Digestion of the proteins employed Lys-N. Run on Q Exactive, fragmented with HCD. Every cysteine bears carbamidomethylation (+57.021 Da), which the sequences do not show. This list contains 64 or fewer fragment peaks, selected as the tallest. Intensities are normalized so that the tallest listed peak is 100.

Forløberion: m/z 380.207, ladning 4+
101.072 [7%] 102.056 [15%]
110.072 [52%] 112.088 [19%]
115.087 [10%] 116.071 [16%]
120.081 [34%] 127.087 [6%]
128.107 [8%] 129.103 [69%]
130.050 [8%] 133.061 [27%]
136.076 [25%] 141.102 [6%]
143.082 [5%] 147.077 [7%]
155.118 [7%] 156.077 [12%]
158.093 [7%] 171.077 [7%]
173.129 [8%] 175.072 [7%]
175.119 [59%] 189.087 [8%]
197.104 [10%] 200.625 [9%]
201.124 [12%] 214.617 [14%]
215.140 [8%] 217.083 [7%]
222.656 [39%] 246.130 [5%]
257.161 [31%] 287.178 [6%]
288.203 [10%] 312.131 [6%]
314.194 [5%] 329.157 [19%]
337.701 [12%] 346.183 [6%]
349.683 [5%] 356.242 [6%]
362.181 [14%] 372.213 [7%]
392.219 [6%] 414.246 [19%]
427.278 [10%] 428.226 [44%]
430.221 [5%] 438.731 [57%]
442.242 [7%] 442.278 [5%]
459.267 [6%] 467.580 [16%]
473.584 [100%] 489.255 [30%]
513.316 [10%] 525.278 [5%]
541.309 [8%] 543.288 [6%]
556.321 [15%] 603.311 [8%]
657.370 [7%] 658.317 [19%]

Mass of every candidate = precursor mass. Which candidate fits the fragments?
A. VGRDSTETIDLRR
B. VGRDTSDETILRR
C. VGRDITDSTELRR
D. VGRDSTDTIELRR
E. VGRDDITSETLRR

Result: C, VGRDITDSTELRR. Count the b and y ions that match: 6 for A, 6 for B, 11 for C, 7 for D and 7 for E.

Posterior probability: 99%
Peak identities:
102.056: imm. E
112.088: imm. R-NH3
129.103: a2
158.093: y1-NH3
171.077: internal ST-H2O
175.119: y1
189.087: internal ST
214.617: b4++
215.140: internal IT
217.083: internal TD
222.656: y3++
287.178: y4++
314.194: y2-NH3
329.157: internal GRD
337.701: y5++
372.213: y6-H2O++
427.278: y3-NH3
428.226: b4
430.221: y7-NH3++
438.731: y7++
442.242: internal GRDI
473.584: y12+++
489.255: y8++
513.316: a5
541.309: b5
556.321: y4-NH3
603.311: y10++
657.370: y5-NH3